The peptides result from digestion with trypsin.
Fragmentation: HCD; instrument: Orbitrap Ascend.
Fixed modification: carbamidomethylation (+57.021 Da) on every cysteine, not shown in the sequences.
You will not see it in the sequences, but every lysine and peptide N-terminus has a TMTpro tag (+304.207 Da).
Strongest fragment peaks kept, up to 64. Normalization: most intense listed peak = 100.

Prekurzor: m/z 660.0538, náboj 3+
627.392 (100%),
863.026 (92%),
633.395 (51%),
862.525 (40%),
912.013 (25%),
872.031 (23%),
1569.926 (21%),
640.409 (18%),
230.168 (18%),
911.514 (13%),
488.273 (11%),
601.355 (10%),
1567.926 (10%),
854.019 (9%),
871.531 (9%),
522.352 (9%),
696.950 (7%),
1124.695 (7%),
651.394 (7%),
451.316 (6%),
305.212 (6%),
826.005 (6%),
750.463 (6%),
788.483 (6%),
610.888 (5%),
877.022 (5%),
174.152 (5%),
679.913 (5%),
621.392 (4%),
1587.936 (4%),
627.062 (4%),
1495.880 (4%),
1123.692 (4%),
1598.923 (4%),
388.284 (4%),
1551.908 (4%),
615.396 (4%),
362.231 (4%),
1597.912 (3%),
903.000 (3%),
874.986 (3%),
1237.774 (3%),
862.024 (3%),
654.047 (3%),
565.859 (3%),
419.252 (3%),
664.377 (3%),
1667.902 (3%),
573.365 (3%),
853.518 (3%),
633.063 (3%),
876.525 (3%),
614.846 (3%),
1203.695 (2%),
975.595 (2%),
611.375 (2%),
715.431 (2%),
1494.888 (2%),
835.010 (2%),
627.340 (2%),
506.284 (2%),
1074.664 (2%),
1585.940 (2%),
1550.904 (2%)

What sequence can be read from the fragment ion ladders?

Neutral mass 1977.140 Da (precursor m/z 660.0538, 3+).

From the C-terminus, the y series, with water plus one proton (19.018) as its origin:
y1 451.316: +432.298 = K(+304.21)
y2 522.352: +71.036 = A
y3 651.394: +129.042 = E
y4 750.463: +99.069 = V
Gap from the last y ion to MH+: 1227.68 = a stretch of undetermined residues

For the b series, read from the N-terminus and start from a proton (1.007):
b1 362.231: +361.224 = G with the terminal +304.21
b2 419.252: +57.021 = G

From b 419.252, y 750.463 and the neutral mass: 809.44 = a stretch of undetermined residues

The steps fix GG[809.44]VEAK, where a mass stands for residues that they leave open.

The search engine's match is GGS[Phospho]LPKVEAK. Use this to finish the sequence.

Gap 809.44 -> S[Phospho]LPK[TMTpro] (809.437)
Total: 1977.148 Da calculated, 1977.140 Da from the precursor.

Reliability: 0.99
Ions assigned:
305.212  tag ion
362.231  b1+
419.252  b2+
451.316  y1+
488.273  b3-H3PO4+
522.352  y2+
565.859  b6-H3PO4++
601.355  b4-H3PO4+
614.846  b6++
615.396  b7-H3PO4++
627.392  parent-H3PO4+++
640.409  y6++
651.394  y3+
654.047  parent-H2O+++
664.377  b7++
679.913  b8-H3PO4++
696.950  y7++
715.431  b9-H3PO4++
750.463  y4+